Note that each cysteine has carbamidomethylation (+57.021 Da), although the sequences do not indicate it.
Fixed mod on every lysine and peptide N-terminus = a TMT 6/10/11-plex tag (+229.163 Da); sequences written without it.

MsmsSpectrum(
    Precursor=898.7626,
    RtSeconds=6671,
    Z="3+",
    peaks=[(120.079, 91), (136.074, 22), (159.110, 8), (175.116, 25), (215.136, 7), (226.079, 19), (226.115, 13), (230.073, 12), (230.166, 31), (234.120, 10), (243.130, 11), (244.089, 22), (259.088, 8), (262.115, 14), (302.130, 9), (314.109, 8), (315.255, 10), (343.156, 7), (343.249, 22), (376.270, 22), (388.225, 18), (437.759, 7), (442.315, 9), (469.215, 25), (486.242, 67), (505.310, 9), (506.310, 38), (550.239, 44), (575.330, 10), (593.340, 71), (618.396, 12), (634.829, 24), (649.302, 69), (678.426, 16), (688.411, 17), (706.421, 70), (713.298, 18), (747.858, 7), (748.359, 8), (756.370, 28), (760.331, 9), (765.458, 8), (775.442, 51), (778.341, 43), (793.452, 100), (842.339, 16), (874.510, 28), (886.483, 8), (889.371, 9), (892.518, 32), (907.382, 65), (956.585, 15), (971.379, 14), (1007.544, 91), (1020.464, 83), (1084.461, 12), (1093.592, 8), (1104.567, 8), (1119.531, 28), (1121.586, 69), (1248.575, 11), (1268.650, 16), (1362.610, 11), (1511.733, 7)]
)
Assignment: LYSLSVDNFNEVLEEYPMM(ox)R
Estimated confidence: 0.50
Other possibilities: LYSLSVDNFNEVLEEYPM(ox)MR [0.50]
The fragments leave the site open.
Annotation (top candidate): 120.079 [imm(F)], 136.074 [imm(Y)], 175.116 [y1], 215.136 [internal-LE-28], 226.079 [internal-NE-18], 230.073 [internal-DN], 230.166 [whole tag], 234.120 [internal-NF-28], 243.130 [internal-LE], 244.089 [internal-NE], 259.088 [internal-EE], 262.115 [internal-NF], 302.130 [internal-SVD], 315.255 [a1], 343.156 [internal-NEV], 343.249 [b1], 486.242 [y4-64], 506.310 [b2], 550.239 [y4], 575.330 [b3-18], 593.340 [b3], 649.302 [y5-64], 678.426 [a4], 688.411 [b4-18], 706.421 [b4], 713.298 [y5], 765.458 [a5], 775.442 [b5-18], 778.341 [y12-18^2], 793.452 [b5], 842.339 [y6], 874.510 [b6-18], 892.518 [b6], 907.382 [y7-64], 971.379 [y7], 1007.544 [b7], 1020.464 [y8-64], 1084.461 [y8], 1093.592 [a8], 1104.567 [b8-17], 1119.531 [y9-64], 1121.586 [b8], 1248.575 [y10-64], 1268.650 [b9], 1362.610 [y11-64], 1511.733 [b11]

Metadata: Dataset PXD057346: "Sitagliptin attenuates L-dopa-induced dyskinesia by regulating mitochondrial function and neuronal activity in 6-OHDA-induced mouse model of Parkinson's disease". In terms of species, the sample is from Mus musculus. Conditions of this sample: run type: fraction series; material: striatum; mixed conditions: vehicle + L-dopa and sitagliptin + L-dopa; fraction: fraction 05. Peptides were generated by digestion with trypsin. The peptide ions were fragmented by HCD; the mass spectrometer was Orbitrap Exploris 240.